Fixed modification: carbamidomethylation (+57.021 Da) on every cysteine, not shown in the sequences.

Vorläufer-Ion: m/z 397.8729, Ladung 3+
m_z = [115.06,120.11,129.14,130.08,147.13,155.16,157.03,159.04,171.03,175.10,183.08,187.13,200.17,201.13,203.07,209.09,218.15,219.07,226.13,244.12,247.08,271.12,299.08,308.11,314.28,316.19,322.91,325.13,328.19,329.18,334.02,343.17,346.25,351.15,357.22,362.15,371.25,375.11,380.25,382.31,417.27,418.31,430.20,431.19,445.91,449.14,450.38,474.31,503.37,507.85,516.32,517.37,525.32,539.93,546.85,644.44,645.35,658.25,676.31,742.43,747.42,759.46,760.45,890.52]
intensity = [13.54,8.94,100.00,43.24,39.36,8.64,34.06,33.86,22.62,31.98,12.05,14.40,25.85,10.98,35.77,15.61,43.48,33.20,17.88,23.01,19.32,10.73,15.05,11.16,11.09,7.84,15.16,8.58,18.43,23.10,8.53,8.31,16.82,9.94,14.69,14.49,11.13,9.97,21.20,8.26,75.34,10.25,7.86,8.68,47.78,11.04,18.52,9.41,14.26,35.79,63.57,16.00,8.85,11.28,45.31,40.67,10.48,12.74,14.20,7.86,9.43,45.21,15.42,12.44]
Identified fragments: y1-H2O at 129.14; y4 at 417.27; y5 at 516.32; y8²⁺ at 445.91; y10²⁺ at 546.85; y7 at 759.46; y2 at 218.15; y6 at 644.44; y1 at 147.13; a2 at 159.04; y2-H2O at 200.17; y3-NH3 at 329.18; y7²⁺ at 380.25; y3-H2O at 328.19; y3 at 346.25; y5 iso1 at 517.37; y7 iso1 at 760.45; y6²⁺ at 322.91; b2 at 187.13; y9²⁺ at 503.37; b6 at 676.31; b6-H2O at 658.25; y8 at 890.52; y6 iso1 at 645.35; y4 iso1 at 418.31; y7-NH3 at 742.43
Best hit: VSDMDKVAQAK (prob. 99%)
Modifications: none
Chemical formula: C49H86N14O18S
Precursor mass error: +0.3 ppm
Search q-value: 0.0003
Stretches of unproven order: none

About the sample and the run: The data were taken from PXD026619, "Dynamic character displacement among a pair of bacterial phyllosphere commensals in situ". Species listed for the study: Rhizobium sp. Leaf68 and Sphingomonas sp. Leaf257. For digestion, trypsin was used. Fragmentation was carried out by HCD, with Orbitrap Fusion as the instrument. The fragment scans are low resolution (about ±0.5 m/z).